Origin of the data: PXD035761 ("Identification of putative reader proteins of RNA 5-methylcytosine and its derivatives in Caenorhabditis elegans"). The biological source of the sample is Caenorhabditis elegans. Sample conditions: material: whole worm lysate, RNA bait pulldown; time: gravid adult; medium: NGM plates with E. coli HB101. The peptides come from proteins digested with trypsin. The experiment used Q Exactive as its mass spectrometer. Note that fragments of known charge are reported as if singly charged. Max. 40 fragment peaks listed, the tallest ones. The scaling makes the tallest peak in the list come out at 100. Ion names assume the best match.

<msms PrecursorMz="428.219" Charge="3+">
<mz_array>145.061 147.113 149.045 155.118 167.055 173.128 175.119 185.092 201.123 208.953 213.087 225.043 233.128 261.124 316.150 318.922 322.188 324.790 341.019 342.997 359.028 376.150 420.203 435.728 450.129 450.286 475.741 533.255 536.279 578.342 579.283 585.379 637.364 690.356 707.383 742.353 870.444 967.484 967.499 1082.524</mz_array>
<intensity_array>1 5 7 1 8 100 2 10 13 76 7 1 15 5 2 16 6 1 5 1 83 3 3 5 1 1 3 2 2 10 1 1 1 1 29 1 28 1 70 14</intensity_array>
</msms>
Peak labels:
173.128 → a2
967.499 → y7
707.383 → y5
870.444 → y6
233.128 → internal-PY-CO
1082.524 → y8
201.123 → b2
578.342 → y4
185.092 → internal-DP-CO
213.087 → internal-DP
261.124 → internal-PY
147.113 → y1
435.728 → y6^2+
376.150 → internal-DPY
475.741 → y7-NH3^2+
533.255 → y8-NH3^2+
316.150 → b3
450.286 → y3
690.356 → y5-NH3
ID: SLDPYEQFRK
Posterior probability: 0.99
Other candidates: nothing close
Chemical formula: C58H87N15O18
Calculated monoisotopic mass: 1281.6354 Da
Explained intensity: 59%
Species: Caenorhabditis elegans
Stretches of unproven order: S1-L2, F8-R9